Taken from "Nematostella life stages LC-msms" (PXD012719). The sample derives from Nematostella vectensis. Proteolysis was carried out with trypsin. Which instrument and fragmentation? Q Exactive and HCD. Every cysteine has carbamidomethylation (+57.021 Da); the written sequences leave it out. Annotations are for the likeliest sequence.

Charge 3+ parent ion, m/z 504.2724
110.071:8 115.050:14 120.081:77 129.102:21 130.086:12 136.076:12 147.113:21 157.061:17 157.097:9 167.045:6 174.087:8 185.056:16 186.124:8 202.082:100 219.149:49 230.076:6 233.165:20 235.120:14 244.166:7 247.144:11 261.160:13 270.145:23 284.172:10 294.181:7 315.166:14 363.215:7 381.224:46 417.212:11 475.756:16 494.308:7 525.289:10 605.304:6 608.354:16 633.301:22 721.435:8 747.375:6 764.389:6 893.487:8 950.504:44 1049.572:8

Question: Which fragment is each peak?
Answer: 147.113 -> y1, 284.172 -> y2, 381.224 -> y3, 494.308 -> y4, 608.354 -> y5, 721.435 -> y6, 893.487 -> y8, 950.504 -> y9, 475.756 -> y9++, 1049.572 -> y10, 525.289 -> y10++, 202.082 -> b2, 315.166 -> b3, 129.102 -> y1-H2O, 130.086 -> y1-NH3, 363.215 -> y3-H2O, 185.056 -> b2-NH3, 174.087 -> a2, 115.050 -> internal-GG, 157.097 -> internal-VG, 219.149 -> internal-FV-CO, 230.076 -> internal-GGD, 233.165 -> internal-IF-CO, 235.120 -> internal-PH, 247.144 -> internal-FV, 261.160 -> internal-IF, 110.071 -> H immonium, 120.081 -> F immonium

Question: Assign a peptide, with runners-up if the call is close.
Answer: SNIFVGGDLNLPHK
Chance of being right: 0.99